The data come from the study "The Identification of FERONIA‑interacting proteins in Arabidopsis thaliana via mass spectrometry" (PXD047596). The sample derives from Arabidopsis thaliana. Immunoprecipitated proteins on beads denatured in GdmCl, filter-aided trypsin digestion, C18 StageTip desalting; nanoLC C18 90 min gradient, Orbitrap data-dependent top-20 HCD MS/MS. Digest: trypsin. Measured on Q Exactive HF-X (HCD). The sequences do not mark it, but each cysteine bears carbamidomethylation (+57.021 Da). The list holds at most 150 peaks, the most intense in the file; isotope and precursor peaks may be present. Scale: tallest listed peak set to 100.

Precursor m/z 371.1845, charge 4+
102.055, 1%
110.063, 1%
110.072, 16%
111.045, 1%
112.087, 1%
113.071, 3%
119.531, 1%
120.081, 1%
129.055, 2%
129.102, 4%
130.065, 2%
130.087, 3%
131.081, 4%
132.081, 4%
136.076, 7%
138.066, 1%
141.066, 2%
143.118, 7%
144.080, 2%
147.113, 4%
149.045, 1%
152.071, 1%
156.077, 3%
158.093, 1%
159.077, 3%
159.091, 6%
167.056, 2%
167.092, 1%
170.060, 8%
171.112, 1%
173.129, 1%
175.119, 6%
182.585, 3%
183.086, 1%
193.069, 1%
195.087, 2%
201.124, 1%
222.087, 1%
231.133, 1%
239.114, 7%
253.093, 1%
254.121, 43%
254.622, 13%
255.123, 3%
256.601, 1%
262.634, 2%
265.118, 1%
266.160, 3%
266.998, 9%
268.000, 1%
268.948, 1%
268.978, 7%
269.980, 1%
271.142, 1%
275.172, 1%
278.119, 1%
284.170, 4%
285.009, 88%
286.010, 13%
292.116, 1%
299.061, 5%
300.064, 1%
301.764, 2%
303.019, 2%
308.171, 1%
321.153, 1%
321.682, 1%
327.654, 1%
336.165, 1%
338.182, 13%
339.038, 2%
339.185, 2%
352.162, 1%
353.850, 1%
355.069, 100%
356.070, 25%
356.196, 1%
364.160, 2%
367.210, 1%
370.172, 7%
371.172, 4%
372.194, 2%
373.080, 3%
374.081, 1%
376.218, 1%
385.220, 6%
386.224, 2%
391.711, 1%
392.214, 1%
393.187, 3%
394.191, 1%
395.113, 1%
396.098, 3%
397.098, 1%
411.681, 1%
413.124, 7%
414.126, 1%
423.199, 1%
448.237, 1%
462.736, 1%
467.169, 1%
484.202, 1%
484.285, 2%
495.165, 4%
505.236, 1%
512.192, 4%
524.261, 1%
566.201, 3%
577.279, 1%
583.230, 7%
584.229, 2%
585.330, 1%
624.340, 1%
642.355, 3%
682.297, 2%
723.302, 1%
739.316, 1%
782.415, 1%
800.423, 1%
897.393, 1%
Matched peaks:
m/z 110.07: H immonium
m/z 583.23: b(5)
m/z 413.12: b(3)
m/z 385.22: y(3)
m/z 129.10: y(1)-H2O
m/z 147.11: y(1)
m/z 512.19: b(4)
m/z 284.17: y(2)
m/z 130.09: y(1)-NH3
m/z 642.36: y(6)
m/z 266.16: y(2)-H2O
m/z 484.29: y(4)
m/z 682.30: b(6)
m/z 386.22: y(3)+i
m/z 584.23: b(5)+i
m/z 367.21: y(3)-H2O
m/z 585.33: y(5)
m/z 395.11: b(3)-H2O
m/z 624.34: y(6)-H2O
m/z 292.12: b(5)^2
m/z 414.13: b(3)+i
m/z 391.71: y(8)-H2O^2
m/z 782.42: y(8)-H2O
m/z 739.32: b(7)
m/z 800.42: y(8)
m/z 411.68: b(8)-H2O^2
m/z 392.21: y(8)-H2O^2+i
m/z 897.39: b(9)
m/z 256.60: b(4)^2
m/z 321.68: y(6)^2
Top hit: CDHVAVGTGTVTHK
Match confidence: 90%
Elemental formula: C61H100N20O21S
Theoretical neutral mass: 1480.7093 Da
Matched intensity: 15%
Bond coverage: 11 of 13
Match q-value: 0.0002
Source protein: Geranylgeranyl diphosphate reductase, chloroplastic (CHLP, Q9CA67)
Residues: 271-284
Observed mass: 1480.709 Da
Order not shown by the fragments: C1-H3